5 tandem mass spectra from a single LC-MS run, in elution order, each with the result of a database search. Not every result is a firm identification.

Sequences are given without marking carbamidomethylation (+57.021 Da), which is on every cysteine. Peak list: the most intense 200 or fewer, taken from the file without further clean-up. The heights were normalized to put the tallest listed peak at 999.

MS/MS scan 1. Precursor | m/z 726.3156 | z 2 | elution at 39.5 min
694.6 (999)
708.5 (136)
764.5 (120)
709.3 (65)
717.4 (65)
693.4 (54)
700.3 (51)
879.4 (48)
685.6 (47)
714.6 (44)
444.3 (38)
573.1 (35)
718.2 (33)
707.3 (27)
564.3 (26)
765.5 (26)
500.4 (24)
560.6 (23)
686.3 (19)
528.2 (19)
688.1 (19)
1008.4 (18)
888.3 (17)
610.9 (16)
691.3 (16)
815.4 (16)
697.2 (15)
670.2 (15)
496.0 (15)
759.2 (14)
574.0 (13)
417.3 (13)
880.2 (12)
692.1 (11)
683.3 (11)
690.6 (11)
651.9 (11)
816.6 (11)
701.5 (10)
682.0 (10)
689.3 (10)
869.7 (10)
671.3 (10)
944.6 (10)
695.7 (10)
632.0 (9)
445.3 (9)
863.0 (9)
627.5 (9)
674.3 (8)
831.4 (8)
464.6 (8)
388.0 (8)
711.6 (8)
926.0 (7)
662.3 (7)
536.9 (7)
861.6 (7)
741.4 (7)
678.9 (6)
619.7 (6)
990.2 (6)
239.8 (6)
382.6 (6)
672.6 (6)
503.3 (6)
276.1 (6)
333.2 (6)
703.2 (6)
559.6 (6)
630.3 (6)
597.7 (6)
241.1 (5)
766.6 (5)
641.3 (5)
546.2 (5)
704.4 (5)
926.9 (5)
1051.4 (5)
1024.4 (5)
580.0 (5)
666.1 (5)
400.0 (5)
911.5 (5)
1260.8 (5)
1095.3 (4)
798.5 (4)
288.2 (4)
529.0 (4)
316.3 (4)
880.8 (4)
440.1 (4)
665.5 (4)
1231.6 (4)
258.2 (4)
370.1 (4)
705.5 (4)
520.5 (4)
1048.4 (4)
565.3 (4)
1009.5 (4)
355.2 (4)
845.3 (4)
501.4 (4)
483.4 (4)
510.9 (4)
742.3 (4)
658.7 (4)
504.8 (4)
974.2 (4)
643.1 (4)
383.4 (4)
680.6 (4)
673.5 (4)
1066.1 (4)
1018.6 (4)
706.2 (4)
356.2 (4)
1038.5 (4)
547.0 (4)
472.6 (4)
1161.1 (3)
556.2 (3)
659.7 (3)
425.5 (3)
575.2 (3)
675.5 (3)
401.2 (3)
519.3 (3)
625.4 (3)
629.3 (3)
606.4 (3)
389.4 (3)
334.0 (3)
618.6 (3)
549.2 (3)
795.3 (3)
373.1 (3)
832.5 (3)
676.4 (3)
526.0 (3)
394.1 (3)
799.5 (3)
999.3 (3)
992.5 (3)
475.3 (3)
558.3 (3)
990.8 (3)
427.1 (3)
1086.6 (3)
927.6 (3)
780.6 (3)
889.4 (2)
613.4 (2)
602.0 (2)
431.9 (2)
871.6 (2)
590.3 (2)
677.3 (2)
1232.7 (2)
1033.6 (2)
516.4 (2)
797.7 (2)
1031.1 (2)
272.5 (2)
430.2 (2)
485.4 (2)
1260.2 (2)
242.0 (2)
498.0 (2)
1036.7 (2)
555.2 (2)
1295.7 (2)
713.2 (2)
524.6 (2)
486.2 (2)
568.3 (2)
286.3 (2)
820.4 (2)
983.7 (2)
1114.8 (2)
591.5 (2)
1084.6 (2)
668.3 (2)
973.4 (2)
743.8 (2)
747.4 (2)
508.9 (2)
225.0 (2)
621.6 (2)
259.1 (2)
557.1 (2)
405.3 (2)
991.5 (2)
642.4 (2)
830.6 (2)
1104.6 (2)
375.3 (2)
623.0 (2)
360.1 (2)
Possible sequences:
- (-17.03)-QGFQEDAEM(+15.99)NKR 99%
PTMs: cyclisation to pyroglutamate on the N-terminus and oxidation on M9 | Precursor error: +1.3 ppm | From protein: Short transient receptor potential channel 6 (Trpc6, Q61143) | Stretches of unproven order: Q1-Q4, M9-R12
Annotation:
mz,ion
444.3,b4
445.3,b4 13C
564.3,y4
565.3,y4 13C
693.4,y5
717.4,precursor-H2O++
764.5,y6
765.5,y6 13C
879.4,y7

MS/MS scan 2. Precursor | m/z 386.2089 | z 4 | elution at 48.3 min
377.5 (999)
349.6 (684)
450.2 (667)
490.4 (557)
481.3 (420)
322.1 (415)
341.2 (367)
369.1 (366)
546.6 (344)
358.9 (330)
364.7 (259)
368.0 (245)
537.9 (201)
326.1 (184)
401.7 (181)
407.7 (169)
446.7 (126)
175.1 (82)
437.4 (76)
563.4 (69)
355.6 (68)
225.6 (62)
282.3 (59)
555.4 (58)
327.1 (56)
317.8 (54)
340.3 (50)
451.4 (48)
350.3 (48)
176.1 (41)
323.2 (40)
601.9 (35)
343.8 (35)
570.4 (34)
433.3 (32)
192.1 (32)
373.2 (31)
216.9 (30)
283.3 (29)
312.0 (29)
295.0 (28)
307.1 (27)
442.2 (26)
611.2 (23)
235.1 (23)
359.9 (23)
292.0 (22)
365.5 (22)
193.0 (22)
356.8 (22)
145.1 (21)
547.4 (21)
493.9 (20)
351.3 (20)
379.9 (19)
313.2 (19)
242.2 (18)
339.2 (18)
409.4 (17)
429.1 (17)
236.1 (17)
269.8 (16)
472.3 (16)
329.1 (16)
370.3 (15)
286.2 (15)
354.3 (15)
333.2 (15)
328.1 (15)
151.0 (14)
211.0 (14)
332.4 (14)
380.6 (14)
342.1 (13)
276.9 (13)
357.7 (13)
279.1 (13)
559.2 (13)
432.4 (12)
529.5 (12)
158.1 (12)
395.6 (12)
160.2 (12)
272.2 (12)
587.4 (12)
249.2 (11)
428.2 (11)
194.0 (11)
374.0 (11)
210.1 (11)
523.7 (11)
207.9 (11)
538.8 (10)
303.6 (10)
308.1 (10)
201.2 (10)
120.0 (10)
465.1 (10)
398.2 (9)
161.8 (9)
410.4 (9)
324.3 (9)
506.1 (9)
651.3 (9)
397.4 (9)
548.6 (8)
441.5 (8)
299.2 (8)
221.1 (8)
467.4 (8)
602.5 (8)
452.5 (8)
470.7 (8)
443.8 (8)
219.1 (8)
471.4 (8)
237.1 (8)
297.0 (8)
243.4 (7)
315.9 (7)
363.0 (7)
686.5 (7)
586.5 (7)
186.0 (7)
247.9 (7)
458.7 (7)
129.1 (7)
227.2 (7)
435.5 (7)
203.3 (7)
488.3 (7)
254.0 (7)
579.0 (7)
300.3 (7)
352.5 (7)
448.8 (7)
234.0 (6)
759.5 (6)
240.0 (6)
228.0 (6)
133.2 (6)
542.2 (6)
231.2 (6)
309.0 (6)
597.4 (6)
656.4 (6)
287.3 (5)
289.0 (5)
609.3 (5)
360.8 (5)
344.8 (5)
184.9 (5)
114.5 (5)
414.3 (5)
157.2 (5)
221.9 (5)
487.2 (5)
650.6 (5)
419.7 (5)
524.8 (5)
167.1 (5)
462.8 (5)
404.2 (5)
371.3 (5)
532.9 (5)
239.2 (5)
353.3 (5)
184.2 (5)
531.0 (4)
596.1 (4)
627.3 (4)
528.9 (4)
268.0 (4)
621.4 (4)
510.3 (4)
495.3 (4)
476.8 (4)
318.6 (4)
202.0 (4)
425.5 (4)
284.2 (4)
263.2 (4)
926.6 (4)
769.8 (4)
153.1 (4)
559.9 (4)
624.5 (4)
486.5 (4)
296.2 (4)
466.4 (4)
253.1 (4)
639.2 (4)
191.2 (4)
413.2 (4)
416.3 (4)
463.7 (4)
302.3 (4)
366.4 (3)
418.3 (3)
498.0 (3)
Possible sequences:
- SKHNALPSGSLQFR 98%
PTMs: none | Precursor error: -2.9 ppm | Stretches of unproven order: S1-S10
Annotation:
mz,ion
175.1,y1
282.3,y4++
322.1,y2
326.1,b6++ or y5++
401.7,b12-H2O+++
407.7,b12+++
446.7,b9++ or y8++
450.2,y3
451.4,y3 13C
481.3,b10-H2O++
490.4,b10++
537.9,b11-H2O++
546.6,b11++
563.4,y4

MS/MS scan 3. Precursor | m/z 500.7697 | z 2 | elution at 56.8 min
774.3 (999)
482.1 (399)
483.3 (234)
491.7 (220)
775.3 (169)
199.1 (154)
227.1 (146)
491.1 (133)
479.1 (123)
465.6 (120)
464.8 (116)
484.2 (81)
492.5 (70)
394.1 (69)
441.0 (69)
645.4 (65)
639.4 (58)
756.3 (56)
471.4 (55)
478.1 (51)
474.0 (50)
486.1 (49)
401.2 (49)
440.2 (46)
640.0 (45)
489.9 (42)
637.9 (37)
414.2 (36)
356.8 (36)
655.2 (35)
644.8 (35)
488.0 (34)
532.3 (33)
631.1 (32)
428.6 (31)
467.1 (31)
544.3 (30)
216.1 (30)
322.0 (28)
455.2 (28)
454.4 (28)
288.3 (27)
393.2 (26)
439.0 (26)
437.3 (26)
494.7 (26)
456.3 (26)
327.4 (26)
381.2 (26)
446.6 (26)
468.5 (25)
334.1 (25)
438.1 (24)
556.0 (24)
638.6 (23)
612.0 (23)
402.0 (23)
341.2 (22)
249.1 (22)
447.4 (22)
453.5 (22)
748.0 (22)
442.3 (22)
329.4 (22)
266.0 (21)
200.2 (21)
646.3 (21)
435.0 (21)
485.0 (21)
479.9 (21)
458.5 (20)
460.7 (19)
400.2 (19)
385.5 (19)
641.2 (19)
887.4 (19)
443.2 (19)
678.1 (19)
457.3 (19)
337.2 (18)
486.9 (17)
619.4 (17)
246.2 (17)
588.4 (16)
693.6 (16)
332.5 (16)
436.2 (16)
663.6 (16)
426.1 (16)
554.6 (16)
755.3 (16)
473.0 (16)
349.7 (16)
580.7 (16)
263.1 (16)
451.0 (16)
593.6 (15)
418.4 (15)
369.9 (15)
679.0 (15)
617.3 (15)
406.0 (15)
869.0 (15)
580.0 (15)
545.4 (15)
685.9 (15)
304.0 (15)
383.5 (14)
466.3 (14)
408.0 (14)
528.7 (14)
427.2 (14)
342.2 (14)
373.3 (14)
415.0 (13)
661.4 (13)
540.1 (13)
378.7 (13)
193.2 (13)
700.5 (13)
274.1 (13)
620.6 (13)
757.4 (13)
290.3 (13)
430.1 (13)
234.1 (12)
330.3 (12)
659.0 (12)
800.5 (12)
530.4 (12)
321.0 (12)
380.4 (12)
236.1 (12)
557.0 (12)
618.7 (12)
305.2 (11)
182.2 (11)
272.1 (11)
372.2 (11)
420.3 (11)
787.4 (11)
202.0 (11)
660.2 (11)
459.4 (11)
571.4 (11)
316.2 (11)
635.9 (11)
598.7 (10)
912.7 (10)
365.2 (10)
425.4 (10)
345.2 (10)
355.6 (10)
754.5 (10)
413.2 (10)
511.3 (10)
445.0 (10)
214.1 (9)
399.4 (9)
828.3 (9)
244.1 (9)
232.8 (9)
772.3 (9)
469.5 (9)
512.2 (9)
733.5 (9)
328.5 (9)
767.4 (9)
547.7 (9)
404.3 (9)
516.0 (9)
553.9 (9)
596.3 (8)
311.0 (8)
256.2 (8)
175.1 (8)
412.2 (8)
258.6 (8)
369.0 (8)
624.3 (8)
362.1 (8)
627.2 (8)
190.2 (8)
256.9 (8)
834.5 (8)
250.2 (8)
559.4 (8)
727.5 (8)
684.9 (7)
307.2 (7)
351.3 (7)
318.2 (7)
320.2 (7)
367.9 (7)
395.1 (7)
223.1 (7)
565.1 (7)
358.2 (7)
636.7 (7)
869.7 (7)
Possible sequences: unknown

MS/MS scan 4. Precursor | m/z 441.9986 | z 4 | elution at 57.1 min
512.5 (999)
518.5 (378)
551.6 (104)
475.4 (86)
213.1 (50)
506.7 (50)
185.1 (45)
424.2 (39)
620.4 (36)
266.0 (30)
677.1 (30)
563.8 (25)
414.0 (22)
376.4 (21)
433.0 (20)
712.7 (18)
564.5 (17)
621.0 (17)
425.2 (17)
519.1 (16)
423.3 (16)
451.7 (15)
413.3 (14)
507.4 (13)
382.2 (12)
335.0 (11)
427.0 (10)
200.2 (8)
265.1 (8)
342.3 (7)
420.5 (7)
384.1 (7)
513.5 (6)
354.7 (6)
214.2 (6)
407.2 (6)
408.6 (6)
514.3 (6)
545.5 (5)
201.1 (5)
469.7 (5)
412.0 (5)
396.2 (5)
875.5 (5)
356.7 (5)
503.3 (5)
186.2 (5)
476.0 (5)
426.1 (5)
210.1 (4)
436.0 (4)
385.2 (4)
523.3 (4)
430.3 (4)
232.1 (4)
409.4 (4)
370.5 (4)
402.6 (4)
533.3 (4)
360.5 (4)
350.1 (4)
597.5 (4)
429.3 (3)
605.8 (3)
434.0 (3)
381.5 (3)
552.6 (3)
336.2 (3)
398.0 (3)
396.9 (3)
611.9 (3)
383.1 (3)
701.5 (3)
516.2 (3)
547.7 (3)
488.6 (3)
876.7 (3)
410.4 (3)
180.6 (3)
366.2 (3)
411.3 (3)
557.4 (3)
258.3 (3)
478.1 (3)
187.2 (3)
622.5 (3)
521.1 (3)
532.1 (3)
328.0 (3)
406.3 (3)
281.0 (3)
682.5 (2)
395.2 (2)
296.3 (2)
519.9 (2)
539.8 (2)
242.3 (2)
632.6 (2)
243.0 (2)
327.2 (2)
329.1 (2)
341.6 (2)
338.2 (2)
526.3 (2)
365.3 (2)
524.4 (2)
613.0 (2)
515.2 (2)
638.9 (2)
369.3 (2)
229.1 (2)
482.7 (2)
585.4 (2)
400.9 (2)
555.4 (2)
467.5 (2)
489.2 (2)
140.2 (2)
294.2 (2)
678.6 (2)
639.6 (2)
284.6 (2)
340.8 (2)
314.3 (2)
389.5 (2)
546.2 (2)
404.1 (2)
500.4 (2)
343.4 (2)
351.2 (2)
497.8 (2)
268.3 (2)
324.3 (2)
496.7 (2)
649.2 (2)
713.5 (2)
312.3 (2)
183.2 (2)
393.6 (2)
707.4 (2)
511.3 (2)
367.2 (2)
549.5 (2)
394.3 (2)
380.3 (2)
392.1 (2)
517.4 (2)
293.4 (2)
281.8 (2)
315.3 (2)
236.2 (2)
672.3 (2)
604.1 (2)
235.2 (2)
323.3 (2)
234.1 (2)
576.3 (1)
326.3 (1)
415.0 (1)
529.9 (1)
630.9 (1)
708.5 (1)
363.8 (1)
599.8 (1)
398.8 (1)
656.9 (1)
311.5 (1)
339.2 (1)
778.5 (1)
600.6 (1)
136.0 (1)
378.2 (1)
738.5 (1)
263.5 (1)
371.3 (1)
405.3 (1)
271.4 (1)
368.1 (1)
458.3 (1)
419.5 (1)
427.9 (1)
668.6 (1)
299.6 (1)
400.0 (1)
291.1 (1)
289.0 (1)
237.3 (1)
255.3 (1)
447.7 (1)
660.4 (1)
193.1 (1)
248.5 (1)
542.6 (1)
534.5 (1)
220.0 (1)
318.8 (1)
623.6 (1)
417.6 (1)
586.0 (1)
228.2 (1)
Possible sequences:
- IVEAILNHPAFAEGKR 90%
PTMs: none | Precursor error: -1.7 ppm | Stretches of unproven order: H8-R16
Annotation:
mz,ion
185.1,a2
213.1,b2
376.4,y10+++
414.0,y11+++
475.4,y13+++
506.7,y9++
512.5,y14-H2O+++
518.5,y14+++
551.6,y15+++
563.8,y10++
620.4,y11++
677.1,y12++

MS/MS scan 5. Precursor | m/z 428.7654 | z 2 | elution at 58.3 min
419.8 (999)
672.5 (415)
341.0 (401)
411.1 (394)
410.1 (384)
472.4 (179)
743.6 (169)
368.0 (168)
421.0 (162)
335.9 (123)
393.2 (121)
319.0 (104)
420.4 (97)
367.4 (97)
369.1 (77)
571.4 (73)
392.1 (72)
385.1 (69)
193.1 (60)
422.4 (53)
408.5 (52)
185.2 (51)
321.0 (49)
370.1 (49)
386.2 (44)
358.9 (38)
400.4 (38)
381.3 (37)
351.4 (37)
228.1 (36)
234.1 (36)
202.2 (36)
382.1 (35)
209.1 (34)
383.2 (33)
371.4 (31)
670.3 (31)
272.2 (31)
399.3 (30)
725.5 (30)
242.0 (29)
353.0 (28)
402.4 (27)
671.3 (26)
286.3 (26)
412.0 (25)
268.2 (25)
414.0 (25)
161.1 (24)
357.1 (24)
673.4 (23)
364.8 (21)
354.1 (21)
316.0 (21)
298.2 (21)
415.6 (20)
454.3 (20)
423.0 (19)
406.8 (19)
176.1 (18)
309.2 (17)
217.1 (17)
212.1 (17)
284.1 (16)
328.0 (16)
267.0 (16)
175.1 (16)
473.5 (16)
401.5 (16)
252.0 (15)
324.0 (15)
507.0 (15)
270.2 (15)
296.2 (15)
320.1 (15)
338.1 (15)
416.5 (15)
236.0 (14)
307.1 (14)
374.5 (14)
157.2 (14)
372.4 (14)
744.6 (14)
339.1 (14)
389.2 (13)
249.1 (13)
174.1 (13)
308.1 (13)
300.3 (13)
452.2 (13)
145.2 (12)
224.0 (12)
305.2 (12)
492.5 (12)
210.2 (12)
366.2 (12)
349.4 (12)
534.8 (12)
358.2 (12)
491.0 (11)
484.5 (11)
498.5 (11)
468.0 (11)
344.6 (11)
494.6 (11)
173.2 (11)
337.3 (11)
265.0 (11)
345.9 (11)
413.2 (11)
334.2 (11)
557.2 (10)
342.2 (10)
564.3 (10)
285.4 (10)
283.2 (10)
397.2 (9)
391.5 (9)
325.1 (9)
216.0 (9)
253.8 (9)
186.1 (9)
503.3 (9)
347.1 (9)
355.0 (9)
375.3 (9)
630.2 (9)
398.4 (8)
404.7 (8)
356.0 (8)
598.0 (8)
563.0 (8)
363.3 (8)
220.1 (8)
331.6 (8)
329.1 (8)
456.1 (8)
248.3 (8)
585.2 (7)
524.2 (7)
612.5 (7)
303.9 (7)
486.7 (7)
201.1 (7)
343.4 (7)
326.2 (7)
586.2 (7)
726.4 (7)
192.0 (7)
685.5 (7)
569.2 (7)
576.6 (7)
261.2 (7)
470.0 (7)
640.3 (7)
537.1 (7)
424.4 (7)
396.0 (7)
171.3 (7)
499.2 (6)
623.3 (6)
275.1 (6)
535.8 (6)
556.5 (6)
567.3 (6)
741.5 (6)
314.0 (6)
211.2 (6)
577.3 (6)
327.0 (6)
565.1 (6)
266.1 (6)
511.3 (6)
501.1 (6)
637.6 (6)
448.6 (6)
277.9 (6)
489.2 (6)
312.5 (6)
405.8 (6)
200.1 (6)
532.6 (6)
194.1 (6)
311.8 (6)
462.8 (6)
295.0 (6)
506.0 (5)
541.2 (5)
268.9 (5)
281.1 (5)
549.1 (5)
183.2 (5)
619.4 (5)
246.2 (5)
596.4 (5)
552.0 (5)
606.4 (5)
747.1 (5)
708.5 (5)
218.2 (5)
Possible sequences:
- ALRMLPR 40%
- something unlisted 60%
Annotation:
mz,ion
185.2,b2
272.2,y2
367.4,y3-H2O
393.2,y6++
419.8,precursor-H2O++
454.3,b4-H2O
472.4,b4
473.5,b4 13C
672.5,y5
673.4,y5 13C

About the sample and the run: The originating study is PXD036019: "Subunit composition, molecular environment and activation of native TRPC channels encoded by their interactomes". Species in the dataset: Mus musculus and Rattus norvegicus. Brain plasma membrane-enriched fractions solubilised in ComplexioLyte CL-47 or CL-91; anti-TRPC antibody affinity purification on Dynabeads; SDS-PAGE, lanes split at 50 kDa, in-gel tryptic digest; nanoLC C18, positive-mode DDA on LTQ Orbitrap XL or Q Exactive HF-X. Sample details: material: brain plasma membrane-enriched fraction; genotype: wild type; extract: solubilised in ComplexioLyte CL-91. Peptides were produced with trypsin as the protease. Fragment masses are of low resolution, good to about 0.5 m/z.